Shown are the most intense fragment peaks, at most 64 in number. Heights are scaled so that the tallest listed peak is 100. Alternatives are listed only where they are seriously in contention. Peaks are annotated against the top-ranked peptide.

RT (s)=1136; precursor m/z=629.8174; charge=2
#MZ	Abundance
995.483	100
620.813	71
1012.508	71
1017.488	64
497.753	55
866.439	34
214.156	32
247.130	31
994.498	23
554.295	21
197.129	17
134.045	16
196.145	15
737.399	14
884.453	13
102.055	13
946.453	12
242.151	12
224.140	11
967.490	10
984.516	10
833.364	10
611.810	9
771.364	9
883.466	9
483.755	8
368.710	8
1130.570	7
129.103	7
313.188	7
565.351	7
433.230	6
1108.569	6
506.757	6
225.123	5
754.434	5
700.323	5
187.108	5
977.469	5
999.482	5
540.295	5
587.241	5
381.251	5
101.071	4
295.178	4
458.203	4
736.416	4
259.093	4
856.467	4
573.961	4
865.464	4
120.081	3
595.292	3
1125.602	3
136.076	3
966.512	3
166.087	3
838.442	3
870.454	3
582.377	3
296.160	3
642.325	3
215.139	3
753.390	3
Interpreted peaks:
* 134.045 = y1+ +D
* 247.130 = y2+ +L
* 833.364 = y7+
* 946.453 = y8+ +I
* 1017.488 = y9+ +A
* 1130.570 = y10+ +L
* 242.151 = b2+ +QL
* 313.188 = b3+ +A
* 582.377 = b5+ +IR
* 883.466 = b8+ +GDE
* 1012.508 = b9+ +E
* 506.757 = b9++
* 1125.602 = b10+ +L
* 999.482 = y9-H2O+
* 224.140 = b2-H2O+
* 225.123 = b2-NH3+
* 295.178 = b3-H2O+
* 296.160 = b3-NH3+
* 565.351 = b5-NH3+
* 736.416 = b7-H2O+
* 737.399 = b7-NH3+
* 368.710 = b7-H2O++
* 865.464 = b8-H2O+
* 866.439 = b8-NH3+
* 433.230 = b8-H2O++
* 994.498 = b9-H2O+
* 995.483 = b9-NH3+
* 497.753 = b9-H2O++
* 1108.569 = b10-NH3+
* 554.295 = b10-H2O++
* 101.071 = a1+
* 214.156 = a2+
* 984.516 = a9+
* 620.813 = prec-H2O++
* 259.093 = int EE
* 458.203 = int RGDE
* 102.055 = immonium E
Best candidate: QLAIRGDEELD (99%)
Modified residues: none
Precursor mass error: +0.1 ppm
Bonds covered: 8 of 10
Neutral mass: 1257.620 Da
Specificity: one end was not made by the enzyme
Residues whose order the peaks leave open: G6-E8

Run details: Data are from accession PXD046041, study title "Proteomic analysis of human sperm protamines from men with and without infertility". This one is from Homo sapiens. Recorded for this sample: material: sperm; extract: acid-extracted protamines, gel bands of protamine 1 and 2. Protein digestion was performed with chymotrypsin. MS/MS acquired on Orbitrap Fusion Lumos.